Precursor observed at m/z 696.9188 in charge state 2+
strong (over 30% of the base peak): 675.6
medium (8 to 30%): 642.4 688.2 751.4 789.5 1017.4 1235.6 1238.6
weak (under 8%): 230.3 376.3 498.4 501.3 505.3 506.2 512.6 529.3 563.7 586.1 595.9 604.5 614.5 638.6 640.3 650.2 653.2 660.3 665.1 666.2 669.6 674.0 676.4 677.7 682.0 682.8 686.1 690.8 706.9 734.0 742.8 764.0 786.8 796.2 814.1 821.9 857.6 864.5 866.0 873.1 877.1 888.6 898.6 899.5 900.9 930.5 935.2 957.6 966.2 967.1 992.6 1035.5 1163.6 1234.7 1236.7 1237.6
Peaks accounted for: y1 376.3, y2 505.3, b4 529.3, y3 604.5, b5 642.4, p-H2O++ 688.2, y4 751.4, b6 789.5, y5 864.5, b7 888.6, y7 992.6, b8 1017.4
Putative peptide: (tmt)-GNGALFVEK(tmt)
Probability correct: 0.99
Modified residues: a TMT 6/10/11-plex tag on the N-terminus and a TMT 6/10/11-plex tag on K9
Mass error: +3.7 ppm
Explained intensity: 22%
Bonds covered: 6 of 8
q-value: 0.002
Termini: one end was not made by the enzyme
Residues the ladder does not order: G1-N2, G3-A4

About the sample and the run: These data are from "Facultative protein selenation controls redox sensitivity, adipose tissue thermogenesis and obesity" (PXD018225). Organism of origin: Mus musculus. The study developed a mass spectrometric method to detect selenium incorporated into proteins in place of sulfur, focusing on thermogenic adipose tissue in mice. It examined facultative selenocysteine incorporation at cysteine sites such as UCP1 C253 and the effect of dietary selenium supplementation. The digest was prepared with trypsin. Recorded with CID fragmentation (instrument: LTQ Orbitrap Velos). The fragment scans are low resolution (about ±0.5 m/z).